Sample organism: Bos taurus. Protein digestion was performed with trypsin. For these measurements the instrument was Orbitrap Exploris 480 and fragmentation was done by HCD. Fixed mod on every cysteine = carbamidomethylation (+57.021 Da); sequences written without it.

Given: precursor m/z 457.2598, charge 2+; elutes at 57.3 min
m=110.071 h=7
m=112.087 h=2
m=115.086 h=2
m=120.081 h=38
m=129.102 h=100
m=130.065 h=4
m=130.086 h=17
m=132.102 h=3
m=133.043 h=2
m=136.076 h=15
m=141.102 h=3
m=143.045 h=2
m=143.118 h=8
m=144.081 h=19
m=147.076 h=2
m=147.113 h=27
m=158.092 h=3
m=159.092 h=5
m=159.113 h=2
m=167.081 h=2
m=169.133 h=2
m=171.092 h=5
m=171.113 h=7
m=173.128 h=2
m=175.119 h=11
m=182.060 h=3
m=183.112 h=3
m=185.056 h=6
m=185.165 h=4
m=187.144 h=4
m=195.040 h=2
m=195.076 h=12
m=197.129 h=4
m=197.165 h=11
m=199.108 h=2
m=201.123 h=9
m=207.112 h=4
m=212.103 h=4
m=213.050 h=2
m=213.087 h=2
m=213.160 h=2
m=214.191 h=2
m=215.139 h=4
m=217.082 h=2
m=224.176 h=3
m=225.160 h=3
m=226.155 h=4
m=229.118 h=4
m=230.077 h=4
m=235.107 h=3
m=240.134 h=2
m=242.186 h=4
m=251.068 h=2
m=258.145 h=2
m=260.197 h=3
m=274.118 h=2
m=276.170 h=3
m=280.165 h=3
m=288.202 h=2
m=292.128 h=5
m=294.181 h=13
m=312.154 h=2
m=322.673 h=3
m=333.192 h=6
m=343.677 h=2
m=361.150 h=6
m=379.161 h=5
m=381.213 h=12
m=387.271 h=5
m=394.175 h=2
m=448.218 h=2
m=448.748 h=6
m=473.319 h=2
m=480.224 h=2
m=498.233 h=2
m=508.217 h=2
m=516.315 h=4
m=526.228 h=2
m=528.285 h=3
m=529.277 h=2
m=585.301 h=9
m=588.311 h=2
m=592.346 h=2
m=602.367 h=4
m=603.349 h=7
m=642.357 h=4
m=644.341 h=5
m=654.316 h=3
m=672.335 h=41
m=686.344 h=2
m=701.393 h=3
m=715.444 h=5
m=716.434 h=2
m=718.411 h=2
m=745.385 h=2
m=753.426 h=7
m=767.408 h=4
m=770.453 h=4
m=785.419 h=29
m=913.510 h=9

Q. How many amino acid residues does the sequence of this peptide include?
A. 8 residues in total.

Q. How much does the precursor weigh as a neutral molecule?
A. Mass (neutral) 912.505 Da, computed as (m/z − 1.00728) × 2.

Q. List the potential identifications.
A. KLSGFSFK 0.99

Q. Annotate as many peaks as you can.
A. 129.102: y1-H2O | 672.335: y6 | 120.081: immonium F | 785.419: y7 | 147.113: y1 | 130.086: y1-NH3 | 294.181: y2 | 381.213: y3 | 585.301: y5 | 913.510: precursor | 448.748: precursor-NH3++ | 292.128: internal SGF | 379.161: internal SGFS | 767.408: b7 | 242.186: b2 | 224.176: b2-H2O | 276.170: y2-H2O | 225.160: b2-NH3 | 528.285: y4 | 240.134: internal LSG-H2O | 214.191: a2 | 274.118: internal SGF-H2O | 258.145: internal LSG

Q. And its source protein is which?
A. Myristoylated alanine-rich C-kinase substrate (MARCKS, P12624), residues 164 to 171.

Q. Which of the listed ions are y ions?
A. y1, y2, y3, y4, y5, y6 and y7.